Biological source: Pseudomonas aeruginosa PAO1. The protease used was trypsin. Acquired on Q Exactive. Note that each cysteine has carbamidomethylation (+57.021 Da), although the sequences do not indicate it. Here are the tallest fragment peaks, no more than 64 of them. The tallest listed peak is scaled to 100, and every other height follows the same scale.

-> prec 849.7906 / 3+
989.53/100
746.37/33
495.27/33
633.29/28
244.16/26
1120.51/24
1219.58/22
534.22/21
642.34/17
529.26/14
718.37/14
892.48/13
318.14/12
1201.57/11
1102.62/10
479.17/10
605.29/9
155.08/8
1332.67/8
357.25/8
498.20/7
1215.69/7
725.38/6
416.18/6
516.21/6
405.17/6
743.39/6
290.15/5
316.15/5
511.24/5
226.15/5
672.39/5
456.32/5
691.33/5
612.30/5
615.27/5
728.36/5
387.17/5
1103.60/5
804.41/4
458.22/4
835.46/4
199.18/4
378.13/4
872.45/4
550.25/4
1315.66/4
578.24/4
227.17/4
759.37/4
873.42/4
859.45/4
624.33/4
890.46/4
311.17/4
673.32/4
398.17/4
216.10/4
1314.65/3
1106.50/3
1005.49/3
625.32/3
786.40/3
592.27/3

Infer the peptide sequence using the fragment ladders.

The uncharged mass of the precursor at m/z 849.7906 (3+) is 2546.350 Da.

y series read C-terminus first; origin at water plus a proton (19.018):
y2 244.16: +225.14 = a mass that would fit K + P
y3 357.25: +113.09 = L/I
y4 456.32: +99.07 = V
y6 672.39: +216.07 = a mass that would fit D + T, or E + S
y7 835.46: +163.07 = Y
y8 892.48: +57.02 = G
y9 989.53: +97.05 = P
y10 1102.62: +113.09 = L/I
y11 1215.69: +113.07 = L/I
Gap from the last y ion to MH+: 1331.67 = unidentified residues

b series, read from the N-terminus, starting from a proton (1.007):
b ion 458.22: +457.21 = unidentified residues
b ion 529.26: +71.04 = A
b ion 642.34: +113.08 = L/I
b ion 743.39: +101.05 = T
b ion 890.46: +147.07 = F
b ion 1005.49: +115.03 = D
b ion 1120.51: +115.02 = D
b ion 1219.58: +99.07 = V
b ion 1332.67: +113.09 = L/I

Together the steps give [gap 457.21]ALTFDDVLLLPGY[gap 216.07]VL[gap 225.14], with each open stretch written as its mass. Leu and Ile weigh the same, so both are written L.

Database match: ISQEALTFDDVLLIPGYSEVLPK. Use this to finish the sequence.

ISQE accounts for the 457.21 gap (calc. 457.217).
SE accounts for the 216.07 gap (calc. 216.075).
PK accounts for the 225.14 gap (calc. 225.148).
Whole peptide: calculated 2546.352 Da, measured 2546.350.

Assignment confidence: 99%
Ion assignments: 155.08 [internal-PG], 199.18 [internal-LL-CO], 216.10 [internal-SQ], 226.15 [y2-H2O], 227.17 [internal-LL], 244.16 [y2], 311.17 [b3-H2O], 316.15 [internal-SEV], 318.14 [internal-PGY], 357.25 [y3], 378.13 [internal-FDD], 405.17 [internal-PGYS], 416.18 [internal-SQEA], 456.32 [y4], 458.22 [b4], 479.17 [internal-TFDD], 495.27 [y9++], 511.24 [b5-H2O], 529.26 [b5], 534.22 [internal-PGYSE], 624.33 [b6-H2O], 625.32 [b6-NH3], 633.29 [internal-PGYSEV], 642.34 [b6], 672.39 [y6], 725.38 [b7-H2O], 743.39 [b7], 835.46 [y7], 872.45 [b8-H2O], 873.42 [b8-NH3], 890.46 [b8], 892.48 [y8], 989.53 [y9], 1005.49 [b9], 1102.62 [y10], 1120.51 [b10], 1201.57 [b11-H2O], 1215.69 [y11], 1219.58 [b11], 1314.65 [b12-H2O], 1315.66 [b12-H2O 13C], 1332.67 [b12]